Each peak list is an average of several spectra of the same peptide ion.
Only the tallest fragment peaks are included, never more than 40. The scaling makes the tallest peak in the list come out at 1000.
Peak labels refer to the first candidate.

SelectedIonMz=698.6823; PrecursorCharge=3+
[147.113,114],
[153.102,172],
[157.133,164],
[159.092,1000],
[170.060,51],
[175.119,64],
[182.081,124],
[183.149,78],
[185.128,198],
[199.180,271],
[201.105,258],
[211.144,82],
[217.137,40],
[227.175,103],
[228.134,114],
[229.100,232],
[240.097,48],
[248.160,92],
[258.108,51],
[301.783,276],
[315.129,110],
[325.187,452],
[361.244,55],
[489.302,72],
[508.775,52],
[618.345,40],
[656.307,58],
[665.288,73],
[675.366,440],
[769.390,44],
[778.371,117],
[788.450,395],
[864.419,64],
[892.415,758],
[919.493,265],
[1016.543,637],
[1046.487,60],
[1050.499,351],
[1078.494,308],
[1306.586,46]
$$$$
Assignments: 147.113: y1, 159.092: Imm-W, 201.105: int(PM-CO), 228.134: int(LN), 229.100: int(PM), 240.097: int(EQ-H2O), 248.160: y2, 258.108: int(EQ), 315.129: int(GEQ), 361.244: y3, 489.302: y4, 508.775: y9++, 618.345: y5, 656.307: int(PMIGEQ), 665.288: b5, 675.366: y6, 778.371: b6, 788.450: y7, 864.419: a7, 892.415: b7, 919.493: y8, 1016.543: y9, 1050.499: a8, 1078.494: b8, 1306.586: b10
Candidate sequences:
#1 YDRETLNWPMIGEQLTK - 0.99
Molecular formula: C93H144N24O29S
Explained intensity: 73%
Stretches of unproven order: Y1-T5

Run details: The sample was obtained from Escherichia coli. Fragmentation: HCD.